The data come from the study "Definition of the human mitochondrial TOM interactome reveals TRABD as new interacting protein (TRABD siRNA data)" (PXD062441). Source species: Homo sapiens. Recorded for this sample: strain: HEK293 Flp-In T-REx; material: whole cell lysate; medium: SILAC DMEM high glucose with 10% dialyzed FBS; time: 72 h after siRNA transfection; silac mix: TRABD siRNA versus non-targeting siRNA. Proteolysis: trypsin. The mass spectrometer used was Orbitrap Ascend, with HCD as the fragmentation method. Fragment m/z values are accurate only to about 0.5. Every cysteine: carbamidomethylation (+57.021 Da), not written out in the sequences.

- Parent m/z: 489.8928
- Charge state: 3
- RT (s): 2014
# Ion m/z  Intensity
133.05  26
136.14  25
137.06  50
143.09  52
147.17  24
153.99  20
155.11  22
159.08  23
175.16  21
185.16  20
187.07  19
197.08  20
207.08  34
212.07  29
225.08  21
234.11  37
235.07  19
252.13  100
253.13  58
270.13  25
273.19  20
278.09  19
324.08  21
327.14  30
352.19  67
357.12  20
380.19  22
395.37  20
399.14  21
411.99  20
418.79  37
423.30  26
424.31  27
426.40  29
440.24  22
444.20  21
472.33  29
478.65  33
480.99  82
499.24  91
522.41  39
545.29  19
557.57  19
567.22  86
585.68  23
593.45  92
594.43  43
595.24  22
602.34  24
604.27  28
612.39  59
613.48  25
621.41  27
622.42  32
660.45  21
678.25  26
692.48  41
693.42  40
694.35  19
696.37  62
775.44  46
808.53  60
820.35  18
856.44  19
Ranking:
- DHVFLCEGEEPK(+8.01), 99%
Monoisotopic mass: 1466.6591 Da | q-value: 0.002 | From protein: Jupiter microtubule associated homolog 2 (JPT2, Q9H910) | Observed mass: 1466.657 Da
Ions assigned: 252.13 (y_2); 499.24 (b_4); 567.22 (y_5); 352.19 (b_3); 696.37 (y_6); 612.39 (b_5); 613.48 (b_5+i); 155.11 (y_1); 225.08 (a_2); 856.44 (y_7)